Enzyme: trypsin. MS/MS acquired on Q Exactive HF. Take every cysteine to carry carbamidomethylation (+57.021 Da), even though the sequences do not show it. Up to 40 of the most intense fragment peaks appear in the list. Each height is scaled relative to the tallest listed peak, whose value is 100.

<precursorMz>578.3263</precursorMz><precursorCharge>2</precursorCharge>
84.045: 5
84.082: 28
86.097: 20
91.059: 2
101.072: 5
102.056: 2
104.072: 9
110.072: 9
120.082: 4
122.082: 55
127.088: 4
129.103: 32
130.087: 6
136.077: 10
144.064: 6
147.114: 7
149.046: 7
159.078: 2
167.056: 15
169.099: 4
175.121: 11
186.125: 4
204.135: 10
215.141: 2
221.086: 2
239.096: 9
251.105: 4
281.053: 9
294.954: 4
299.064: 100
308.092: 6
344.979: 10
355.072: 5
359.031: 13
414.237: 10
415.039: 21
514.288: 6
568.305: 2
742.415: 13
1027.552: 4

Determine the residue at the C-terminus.
K (lysine).

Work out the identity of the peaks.
  129.103 y1-H2O
  84.082 K-NH3 immonium
  86.097 L/I immonium
  742.415 y7
  414.237 b4
  204.135 y2
  147.114 y1
  130.087 y1-NH3
  84.045 E-H2O immonium
  101.072 Q immonium
  186.125 b2
  1027.552 y10
  169.099 b2-NH3
  102.056 E immonium

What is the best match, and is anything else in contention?
  KGLDPEALQGK (99%)

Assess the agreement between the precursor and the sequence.
The theoretical value, m/z 578.3220, yields a relative error of +7.4 ppm.

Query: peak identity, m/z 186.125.
What appears at m/z 186.125 is b2, namely the first 2 residues (KG), charge 1+.

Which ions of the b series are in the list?
b2 and b4.